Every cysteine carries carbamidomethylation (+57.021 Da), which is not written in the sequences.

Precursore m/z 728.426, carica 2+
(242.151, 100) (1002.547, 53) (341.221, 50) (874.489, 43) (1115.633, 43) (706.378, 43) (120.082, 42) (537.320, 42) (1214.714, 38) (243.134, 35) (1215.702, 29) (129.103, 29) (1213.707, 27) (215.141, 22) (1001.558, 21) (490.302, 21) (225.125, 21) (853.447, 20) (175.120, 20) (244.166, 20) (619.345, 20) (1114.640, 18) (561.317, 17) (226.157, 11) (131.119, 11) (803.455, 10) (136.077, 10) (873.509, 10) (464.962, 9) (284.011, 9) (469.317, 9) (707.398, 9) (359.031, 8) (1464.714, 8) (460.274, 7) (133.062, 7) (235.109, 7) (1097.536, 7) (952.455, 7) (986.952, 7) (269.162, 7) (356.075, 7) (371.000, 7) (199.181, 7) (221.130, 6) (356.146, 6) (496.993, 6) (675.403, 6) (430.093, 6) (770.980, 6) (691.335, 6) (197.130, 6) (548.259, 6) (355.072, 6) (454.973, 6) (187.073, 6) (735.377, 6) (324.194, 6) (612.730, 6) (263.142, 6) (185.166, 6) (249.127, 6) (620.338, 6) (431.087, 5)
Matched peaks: y1 +R at 175.120, y3 +WV at 460.274, y4 +T at 561.317, y6 +Q[Deamidated]L at 803.455, y7 +A at 874.489, y8 +Q at 1002.547, y9 +L at 1115.633, y10 +V at 1214.714, b2 +LQ at 242.151, b3 +V at 341.221, b2-NH3 at 225.125, b3-NH3 at 324.194
First choice: LQVLQAQ[Deamidated]LTWVR
Match probability: 0.98
PTMs: deamidation on Q7
Molecular formula: C67H110N18O18
Calculated mass: 1454.8245 Da
Matched intensity: 38%
Backbone bonds with an ion: 8 of 11
Neutral mass: 1454.837 Da

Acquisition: Organism of origin: Homo sapiens. Proteins were digested with trypsin. How were the ions fragmented? By HCD.